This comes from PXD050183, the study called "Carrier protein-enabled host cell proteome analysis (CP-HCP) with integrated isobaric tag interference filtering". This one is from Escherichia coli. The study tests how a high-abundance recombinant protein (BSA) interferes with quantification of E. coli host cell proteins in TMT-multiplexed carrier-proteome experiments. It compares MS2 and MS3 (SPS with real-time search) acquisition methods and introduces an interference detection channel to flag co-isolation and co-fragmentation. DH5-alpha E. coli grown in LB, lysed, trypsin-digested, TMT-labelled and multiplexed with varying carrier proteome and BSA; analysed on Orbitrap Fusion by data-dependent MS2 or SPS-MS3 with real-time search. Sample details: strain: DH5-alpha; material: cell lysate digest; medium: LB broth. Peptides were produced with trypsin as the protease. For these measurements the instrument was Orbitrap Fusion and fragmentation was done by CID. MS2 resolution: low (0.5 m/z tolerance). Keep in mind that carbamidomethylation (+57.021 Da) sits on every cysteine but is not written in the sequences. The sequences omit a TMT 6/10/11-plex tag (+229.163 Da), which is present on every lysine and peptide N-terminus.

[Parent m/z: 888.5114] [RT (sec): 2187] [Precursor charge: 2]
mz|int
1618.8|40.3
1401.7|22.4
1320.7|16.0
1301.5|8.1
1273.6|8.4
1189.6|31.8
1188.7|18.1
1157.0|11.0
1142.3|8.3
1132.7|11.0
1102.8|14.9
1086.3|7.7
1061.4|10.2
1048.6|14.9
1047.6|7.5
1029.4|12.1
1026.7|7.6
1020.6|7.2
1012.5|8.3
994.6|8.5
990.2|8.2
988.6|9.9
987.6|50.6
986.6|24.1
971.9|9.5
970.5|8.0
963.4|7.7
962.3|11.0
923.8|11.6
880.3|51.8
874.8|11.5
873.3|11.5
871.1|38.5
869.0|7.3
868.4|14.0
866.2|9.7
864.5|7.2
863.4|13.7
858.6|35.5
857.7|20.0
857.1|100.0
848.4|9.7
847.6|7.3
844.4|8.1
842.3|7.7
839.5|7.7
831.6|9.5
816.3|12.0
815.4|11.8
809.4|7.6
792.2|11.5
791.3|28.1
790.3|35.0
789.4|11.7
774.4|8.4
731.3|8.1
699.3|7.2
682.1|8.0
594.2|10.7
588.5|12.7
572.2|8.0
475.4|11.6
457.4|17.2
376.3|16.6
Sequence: NLMSDGNVQIVK
Confidence: 99%
PTMs: only the fixed ones | Calculated mass: 1775.0017 Da | Precursor mass error: +3.7 ppm | Intensity explained: 16% | Bond coverage: 5 of 11 | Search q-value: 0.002 | Organism: Escherichia coli | Residues the ladder does not order: N1-D5, V8-I10
Fragment ions:
y1: 376.3
b2 or y2-H2O: 457.4
y2: 475.4
y3 or b3: 588.5
y4-NH3: 699.3
b5: 790.3
y5: 815.4
b6: 847.6
y7: 986.6
y9 or b9: 1188.7